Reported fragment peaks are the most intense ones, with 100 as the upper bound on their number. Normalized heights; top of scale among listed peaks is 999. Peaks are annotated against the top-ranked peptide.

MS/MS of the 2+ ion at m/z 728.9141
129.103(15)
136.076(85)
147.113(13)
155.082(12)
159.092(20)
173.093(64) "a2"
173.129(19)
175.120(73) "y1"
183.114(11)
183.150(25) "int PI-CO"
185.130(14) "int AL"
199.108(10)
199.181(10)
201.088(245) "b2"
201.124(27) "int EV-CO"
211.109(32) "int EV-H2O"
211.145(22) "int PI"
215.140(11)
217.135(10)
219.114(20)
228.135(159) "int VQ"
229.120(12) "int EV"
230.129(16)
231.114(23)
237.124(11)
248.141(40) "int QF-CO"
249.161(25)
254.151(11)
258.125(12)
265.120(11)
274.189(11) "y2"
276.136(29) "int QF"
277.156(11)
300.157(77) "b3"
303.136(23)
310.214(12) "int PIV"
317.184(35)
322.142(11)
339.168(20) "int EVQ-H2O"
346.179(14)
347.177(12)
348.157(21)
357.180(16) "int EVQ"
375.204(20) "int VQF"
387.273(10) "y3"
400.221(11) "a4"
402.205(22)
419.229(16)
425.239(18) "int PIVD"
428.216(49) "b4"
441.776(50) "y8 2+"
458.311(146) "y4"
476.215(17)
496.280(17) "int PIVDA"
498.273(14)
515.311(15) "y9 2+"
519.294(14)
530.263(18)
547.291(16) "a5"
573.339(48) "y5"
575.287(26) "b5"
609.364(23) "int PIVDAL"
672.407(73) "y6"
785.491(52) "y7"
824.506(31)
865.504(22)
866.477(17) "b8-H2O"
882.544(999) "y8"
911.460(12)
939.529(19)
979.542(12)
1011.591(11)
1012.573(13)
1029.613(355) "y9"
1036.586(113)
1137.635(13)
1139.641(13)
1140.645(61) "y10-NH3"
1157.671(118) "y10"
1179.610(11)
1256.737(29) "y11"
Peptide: AEVQFPIVDALVR (99%)
Chemical formula: C67H109N17O19 | Calculated mass: 1455.8086 Da | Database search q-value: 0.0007 | Precursor neutral mass: 1455.814 Da

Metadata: Proteins were proteolysed with trypsin. MS instrument: Orbitrap Fusion Lumos.